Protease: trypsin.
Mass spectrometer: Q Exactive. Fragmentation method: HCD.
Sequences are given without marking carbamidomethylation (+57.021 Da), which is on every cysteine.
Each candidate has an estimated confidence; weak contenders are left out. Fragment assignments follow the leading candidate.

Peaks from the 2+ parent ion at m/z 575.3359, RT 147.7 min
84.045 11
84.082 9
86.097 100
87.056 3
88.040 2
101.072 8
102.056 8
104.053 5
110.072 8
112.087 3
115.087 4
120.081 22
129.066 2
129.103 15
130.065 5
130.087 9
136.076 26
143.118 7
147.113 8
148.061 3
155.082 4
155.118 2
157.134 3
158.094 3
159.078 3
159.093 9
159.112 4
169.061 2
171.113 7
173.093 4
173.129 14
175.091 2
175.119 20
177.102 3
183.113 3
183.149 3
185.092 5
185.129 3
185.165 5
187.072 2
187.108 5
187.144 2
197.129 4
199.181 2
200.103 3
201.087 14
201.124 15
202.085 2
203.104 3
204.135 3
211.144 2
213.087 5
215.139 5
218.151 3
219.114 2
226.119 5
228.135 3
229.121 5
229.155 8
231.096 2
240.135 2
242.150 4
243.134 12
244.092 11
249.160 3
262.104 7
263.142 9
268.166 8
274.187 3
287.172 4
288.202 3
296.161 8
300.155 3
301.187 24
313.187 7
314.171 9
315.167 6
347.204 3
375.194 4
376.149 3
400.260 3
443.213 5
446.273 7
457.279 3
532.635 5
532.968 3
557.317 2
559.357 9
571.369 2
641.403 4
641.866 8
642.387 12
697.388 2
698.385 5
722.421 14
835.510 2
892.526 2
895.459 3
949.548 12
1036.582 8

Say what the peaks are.
- y1+ +R, 175.119
- y3+ +TA, 347.204
- y4+ +V, 446.273
- y5+ +I, 559.357
- y6+ +Y, 722.421
- y7+ +L, 835.510
- y8+ +G, 892.526
- y9+ +G, 949.548
- y10+ +S, 1036.582
- b2+ +LS, 201.124
- b4+ +GG, 315.167
- y1-NH3+, 158.094
- b2-H2O+, 183.113
- b3-H2O+, 240.135
- a2+, 173.129
- a4+, 287.172
- int GGL, 228.135
- immonium L/I, 86.097
- immonium R-NH3, 112.087
- immonium Y, 136.076

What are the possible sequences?
LSGGLYIVTAR
How sure: almost certain

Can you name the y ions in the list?
y1, y3, y4, y5, y6, y7, y8, y9 and y10.